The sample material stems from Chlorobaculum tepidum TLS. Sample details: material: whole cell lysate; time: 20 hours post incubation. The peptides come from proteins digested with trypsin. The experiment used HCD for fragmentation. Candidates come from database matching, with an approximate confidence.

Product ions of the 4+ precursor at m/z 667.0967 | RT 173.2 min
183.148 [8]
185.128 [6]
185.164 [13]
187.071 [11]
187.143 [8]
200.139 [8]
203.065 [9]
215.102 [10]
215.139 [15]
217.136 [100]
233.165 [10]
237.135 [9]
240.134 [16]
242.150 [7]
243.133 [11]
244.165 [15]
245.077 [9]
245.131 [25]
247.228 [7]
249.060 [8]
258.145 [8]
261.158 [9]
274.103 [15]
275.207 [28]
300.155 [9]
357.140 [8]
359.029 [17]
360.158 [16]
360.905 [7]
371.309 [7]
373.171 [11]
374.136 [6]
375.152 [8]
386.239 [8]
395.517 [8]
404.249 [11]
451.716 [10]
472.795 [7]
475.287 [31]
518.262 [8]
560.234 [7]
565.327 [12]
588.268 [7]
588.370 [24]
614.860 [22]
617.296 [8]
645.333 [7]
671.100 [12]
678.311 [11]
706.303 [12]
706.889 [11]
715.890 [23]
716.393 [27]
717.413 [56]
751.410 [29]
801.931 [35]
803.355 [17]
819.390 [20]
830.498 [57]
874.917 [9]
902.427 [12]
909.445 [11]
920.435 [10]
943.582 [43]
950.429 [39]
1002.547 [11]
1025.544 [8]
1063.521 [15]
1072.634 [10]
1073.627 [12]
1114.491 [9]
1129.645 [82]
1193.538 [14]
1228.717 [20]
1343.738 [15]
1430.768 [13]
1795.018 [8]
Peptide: MLDEKGEFLTASDVGELLEIAEKK - 99%
Elemental formula: C117H193N27O41S | Calculated mass: 2664.3568 Da | Mass error: +0.3 ppm | Cleavages seen: 18 of 23 | Taxon: Chlorobaculum tepidum
Interpreted peaks: int. IA at 185.128; int. GE at 187.071; int. LT-CO at 187.143; int. SD at 203.065; int. DV at 215.102; int. LT at 215.139; a_2 at 217.136; int. FL-CO at 233.165; int. EK-H2O at 240.134; int. EL at 243.133; int. DE at 245.077; b_2 at 245.131; int. EK at 258.145; int. FL at 261.158; int. ASD at 274.103; y_2 at 275.207; int. GEL at 300.155; b_3 at 360.158; int. DEK at 373.171; int. TASD at 375.152; y_3-H2O at 386.239; y_3 at 404.249; y_4 at 475.287; y_10++ at 565.327; y_5 at 588.370; y_11++ at 614.860; b_5 at 617.296; y_13-H2O++ at 706.889; y_13++ at 715.890; y_13++ iso1 at 716.393; y_6 at 717.413; y_14++ at 751.410; y_15++ at 801.931; b_7 at 803.355; y_7 at 830.498; y_8 at 943.582; b_8 at 950.429; b_9 at 1063.521; y_10 at 1129.645; y_11 at 1228.717; y_12 at 1343.738; y_13 at 1430.768